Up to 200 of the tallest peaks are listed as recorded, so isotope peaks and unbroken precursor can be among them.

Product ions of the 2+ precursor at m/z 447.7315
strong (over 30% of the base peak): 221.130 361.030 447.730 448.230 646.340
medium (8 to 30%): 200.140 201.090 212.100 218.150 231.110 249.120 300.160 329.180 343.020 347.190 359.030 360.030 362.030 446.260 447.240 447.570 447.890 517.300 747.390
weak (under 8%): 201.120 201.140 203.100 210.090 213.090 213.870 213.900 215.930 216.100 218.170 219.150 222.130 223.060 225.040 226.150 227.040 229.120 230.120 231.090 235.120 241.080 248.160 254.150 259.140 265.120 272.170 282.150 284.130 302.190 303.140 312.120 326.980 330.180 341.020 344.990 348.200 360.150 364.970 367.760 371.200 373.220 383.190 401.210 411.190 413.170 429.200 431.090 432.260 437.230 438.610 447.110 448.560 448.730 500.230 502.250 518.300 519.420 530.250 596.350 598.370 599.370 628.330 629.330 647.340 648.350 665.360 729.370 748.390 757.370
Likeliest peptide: FTEAVEAK (confidence 0.98)
Mods: none
Molecular formula: C40H63N9O14
Theoretical neutral mass: 893.4494 Da
Precursor error: -1.1 ppm
Explained intensity: 55%
Backbone bonds with an ion: 5 of 7
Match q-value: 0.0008
Specificity: one end was not made by the enzyme
Residues the ladder does not order: A4-V5, A7-K8
Peak assignments: y2-H2O at 200.14; y2-NH3 at 201.12; y2 at 218.15; a2 at 221.13; internal-VE at 229.12; b2-H2O at 231.11; b2 at 249.12; y3-H2O at 329.18; y3-H2O isotope at 330.18; y3 at 347.19; b3-H2O at 360.15; internal-EAVE at 429.20; precursor++ at 447.73; precursor++ isotope at 448.23; precursor++ 2nd isotope at 448.73; y5 at 517.30; y5 isotope at 518.30; y6-H2O at 628.33; y6-H2O isotope at 629.33; y6 at 646.34; y6 isotope at 647.34; y7-H2O at 729.37; y7 at 747.39; y7 isotope at 748.39

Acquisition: Sample species: Rattus norvegicus. The proteins were cleaved with trypsin. Instrument of acquisition: Q Exactive HF-X.